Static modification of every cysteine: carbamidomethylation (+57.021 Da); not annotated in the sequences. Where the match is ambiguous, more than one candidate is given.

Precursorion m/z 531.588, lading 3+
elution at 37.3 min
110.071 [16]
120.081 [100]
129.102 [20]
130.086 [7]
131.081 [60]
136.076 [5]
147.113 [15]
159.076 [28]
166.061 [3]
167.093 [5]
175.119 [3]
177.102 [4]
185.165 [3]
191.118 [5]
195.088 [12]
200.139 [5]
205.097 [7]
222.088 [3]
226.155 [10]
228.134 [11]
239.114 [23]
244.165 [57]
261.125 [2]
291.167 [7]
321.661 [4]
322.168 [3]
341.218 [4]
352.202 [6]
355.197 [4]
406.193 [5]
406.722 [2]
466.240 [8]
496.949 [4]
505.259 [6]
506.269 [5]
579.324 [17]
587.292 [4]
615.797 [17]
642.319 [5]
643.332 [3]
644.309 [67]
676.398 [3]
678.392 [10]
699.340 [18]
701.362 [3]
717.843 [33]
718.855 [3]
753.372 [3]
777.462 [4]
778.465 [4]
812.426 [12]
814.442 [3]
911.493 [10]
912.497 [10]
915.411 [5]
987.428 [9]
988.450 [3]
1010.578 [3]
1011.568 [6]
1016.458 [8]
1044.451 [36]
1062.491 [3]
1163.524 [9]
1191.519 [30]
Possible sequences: {"SAFGGGYYRGGFEPK": 0.99}
PTMs: none | Formula: C74H101N19O21 | Protein: Mitochondrial import inner membrane translocase subunit TIM14 (Dnajc19, Q9CQV7) | Protein's organism: Mus musculus | Observed mass: 1591.742 Da | Residues the ladder does not order: S1-A2, G6-G10, G11-E13
Labelled peaks:
ion	m/z
y1+	147.113
y2+	244.165
y10++	587.292
y11++	615.797
y12++	644.309
y13++	717.843
b2+	159.076
b10+	1016.458
y1-H2O+	129.102
y1-NH3+	130.086
y2-H2O+	226.155
y3-H2O+	355.197
a2+	131.081
int FG-CO	177.102
int FG	205.097
imm F	120.081
imm Y	136.076

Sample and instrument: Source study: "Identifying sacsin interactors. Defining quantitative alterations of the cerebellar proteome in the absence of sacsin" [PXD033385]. Species in the dataset: Homo sapiens and Mus musculus. Sample conditions: strain: C57BL/6; material: cerebellum; genotype: wild type; extract: whole tissue lysate (8 M urea); method: Orbitrap Exploris 480. Protein digestion was performed with trypsin. Fragmentation was done with HCD.